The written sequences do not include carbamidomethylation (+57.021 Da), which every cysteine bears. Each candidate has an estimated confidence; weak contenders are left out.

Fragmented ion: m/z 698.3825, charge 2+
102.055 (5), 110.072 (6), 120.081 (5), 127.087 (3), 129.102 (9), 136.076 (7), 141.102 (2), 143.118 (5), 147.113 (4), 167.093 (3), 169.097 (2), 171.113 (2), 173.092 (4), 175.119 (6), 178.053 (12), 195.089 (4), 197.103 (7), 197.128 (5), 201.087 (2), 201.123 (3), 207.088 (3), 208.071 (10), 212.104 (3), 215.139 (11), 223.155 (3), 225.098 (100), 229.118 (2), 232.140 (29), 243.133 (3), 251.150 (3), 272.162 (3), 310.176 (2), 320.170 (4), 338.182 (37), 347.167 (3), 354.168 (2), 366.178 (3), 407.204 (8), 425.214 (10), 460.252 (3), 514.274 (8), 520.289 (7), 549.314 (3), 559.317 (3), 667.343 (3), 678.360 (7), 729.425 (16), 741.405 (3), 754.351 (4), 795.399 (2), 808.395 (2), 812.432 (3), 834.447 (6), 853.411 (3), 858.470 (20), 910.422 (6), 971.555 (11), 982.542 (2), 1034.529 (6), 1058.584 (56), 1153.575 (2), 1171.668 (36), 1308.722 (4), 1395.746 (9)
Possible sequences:
1. SHISIEGLVLDGR [0.99]
Elemental formula: C60H102N18O20; Monoisotopic mass: 1394.7518 Da; Precursor mass error: -1.0 ppm; Explained intensity: 73%; Species: Verticillium dahliae; Neutral mass: 1394.750 Da; Termini: one end was not made by the enzyme; Order taken from the database: G7-L8
Peak labels: y1 175.119, y2 232.140, y3 347.167, y4 460.252, y5 559.317, y7 729.425, y8 858.470, y9 971.555, y10 1058.584, y11 1171.668, y12 1308.722, b2 225.098, b3 338.182, b4 425.214, b6 667.343, b2-H2O 207.088, b3-H2O 320.170, b4-H2O 407.204, b5-H2O 520.289, a2 197.103, GL-CO internal 143.118, GL internal 171.113, IS internal 201.123, IE-CO internal 215.139, HI-CO internal 223.155, LD internal 229.118, IE internal 243.133, HI internal 251.150, imm. E 102.055, imm. H 110.072

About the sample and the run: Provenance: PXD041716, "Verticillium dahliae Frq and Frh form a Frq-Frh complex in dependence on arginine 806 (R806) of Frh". Sample from Verticillium dahliae JR2. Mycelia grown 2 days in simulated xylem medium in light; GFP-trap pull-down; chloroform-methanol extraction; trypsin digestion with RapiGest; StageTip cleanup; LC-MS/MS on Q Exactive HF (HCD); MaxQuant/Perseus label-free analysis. Experimental condition: strain: JR2; material: mycelium; medium: simulated xylem medium; time: 2 days; extract: GFP pull-down eluate. The protease used was trypsin. MS/MS acquired on Q Exactive HF. Where isotope peaks gave a fragment's charge, it was converted to its singly charged m/z.